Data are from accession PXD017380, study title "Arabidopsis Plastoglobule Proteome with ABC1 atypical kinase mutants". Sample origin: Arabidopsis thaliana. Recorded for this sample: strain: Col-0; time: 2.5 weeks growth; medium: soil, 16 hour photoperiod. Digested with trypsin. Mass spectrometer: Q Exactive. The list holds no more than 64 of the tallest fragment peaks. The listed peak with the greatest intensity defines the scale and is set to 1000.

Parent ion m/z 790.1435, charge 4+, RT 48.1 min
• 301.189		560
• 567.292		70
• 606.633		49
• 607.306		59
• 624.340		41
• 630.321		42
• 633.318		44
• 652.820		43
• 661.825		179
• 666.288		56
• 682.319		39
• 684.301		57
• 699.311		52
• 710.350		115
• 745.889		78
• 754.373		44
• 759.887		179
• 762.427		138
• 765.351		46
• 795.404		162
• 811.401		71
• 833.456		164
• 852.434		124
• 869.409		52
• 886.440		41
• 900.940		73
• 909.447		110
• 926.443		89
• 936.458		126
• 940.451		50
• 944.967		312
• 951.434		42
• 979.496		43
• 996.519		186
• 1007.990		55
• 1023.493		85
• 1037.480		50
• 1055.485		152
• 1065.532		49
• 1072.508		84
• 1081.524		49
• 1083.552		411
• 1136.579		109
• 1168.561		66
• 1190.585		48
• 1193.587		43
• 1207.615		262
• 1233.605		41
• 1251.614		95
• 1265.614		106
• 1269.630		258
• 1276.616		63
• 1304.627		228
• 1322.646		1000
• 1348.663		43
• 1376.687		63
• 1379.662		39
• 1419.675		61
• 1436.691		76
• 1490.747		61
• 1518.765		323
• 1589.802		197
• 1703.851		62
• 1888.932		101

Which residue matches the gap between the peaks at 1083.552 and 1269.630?
The spacing of 186.078 matches tryptophan (W), whose residue mass is 186.079.

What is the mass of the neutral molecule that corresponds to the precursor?
3156.545 Da; that is (m/z − 1.00728) times 4.

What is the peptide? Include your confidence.
- GPIENLFDHLADPVANNAWSYATNFVPGK (prob. 0.99)

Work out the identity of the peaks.
301.19 -> y3 +PGK; 833.46 -> y8; 996.52 -> y9 +Y; 1083.55 -> y10 +S; 1269.63 -> y11 +W; 624.34 -> b6; 886.44 -> b8 +FD; 1023.49 -> b9 +H; 1136.58 -> b10 +L; 1207.62 -> b11 +A; 1322.65 -> b12 +D; 661.83 -> b12++; 710.35 -> b13++ +P; 1518.77 -> b14 +V; 759.89 -> b14++; 1589.80 -> b15 +A; 795.40 -> b15++; 1703.85 -> b16 +N; 852.43 -> b16++; 909.45 -> b17++ +N; 1888.93 -> b18 +A; 944.97 -> b18++; 1081.52 -> b20++ +WS; 1379.66 -> b25++; 979.50 -> y9-NH3; 1065.53 -> y10-H2O; 1251.61 -> y11-H2O; 1436.69 -> y13-H2O; 811.40 -> y15-H2O++; 607.31 -> b6-NH3; 869.41 -> b8-NH3; 1190.59 -> b11-NH3; 1304.63 -> b12-H2O; 652.82 -> b12-H2O++; 900.94 -> b17-NH3++; 936.46 -> b18-NH3++; 567.29 -> internal-PVANNA

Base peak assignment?
The ion b12 gives the peak at m/z 1322.646; it corresponds to the first 12 residues (GPIENLFDHLAD), charge 1+.